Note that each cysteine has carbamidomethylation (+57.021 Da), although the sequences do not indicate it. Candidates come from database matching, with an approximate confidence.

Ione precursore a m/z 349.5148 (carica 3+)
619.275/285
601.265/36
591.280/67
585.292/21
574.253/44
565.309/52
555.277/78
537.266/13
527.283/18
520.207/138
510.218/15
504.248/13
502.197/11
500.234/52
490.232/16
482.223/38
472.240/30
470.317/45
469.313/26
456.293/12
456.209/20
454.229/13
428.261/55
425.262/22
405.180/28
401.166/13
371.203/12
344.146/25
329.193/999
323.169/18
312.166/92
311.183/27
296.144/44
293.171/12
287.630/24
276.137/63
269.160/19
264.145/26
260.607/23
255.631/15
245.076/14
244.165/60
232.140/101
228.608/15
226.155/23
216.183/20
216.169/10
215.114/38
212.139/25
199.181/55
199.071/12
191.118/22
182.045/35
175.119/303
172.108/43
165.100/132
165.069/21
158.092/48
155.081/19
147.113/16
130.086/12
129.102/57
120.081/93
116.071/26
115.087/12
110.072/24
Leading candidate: M[Oxidation]KEDVVPGR
How sure: secure, 99%
Elemental formula: C43H75N13O15S
Explained intensity: 70%
Bonds covered: 7 of 8
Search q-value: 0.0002
Measured neutral mass: 1045.523 Da
Fragment annotation:
  155.081 int. PG
  158.092 y1-NH3
  165.100 y3^2
  175.119 y1
  212.139 b2-CH4SO
  215.114 y2-NH3
  232.140 y2
  245.076 int. ED
  260.607 b4^2
  276.137 b2
  311.183 y3-H2O
  312.166 y3-NH3
  329.193 y3
  344.146 int. EDV
  405.180 b3
  428.261 y4
  456.209 b4-CH4SO
  472.240 int. KEDV
  502.197 b4-H2O
  520.207 b4
  555.277 b5-CH4SO
  591.280 a5
  601.265 b5-H2O
  619.275 b5

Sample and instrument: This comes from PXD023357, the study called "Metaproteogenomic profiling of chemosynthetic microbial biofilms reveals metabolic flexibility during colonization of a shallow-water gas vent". Experimental condition: organism: microbial mat metagenome (Epsilon- and Gammaproteobacteria); material: filamentous microbial biofilm; setting: shallow-water marine gas vent, about 3 m depth; extract: total protein, Laemmli buffer and urea, in-gel trypsin digest; method: label-free nanoLC-MS/MS, C18, Q Exactive HF, data-dependent acquisition. Digested with trypsin.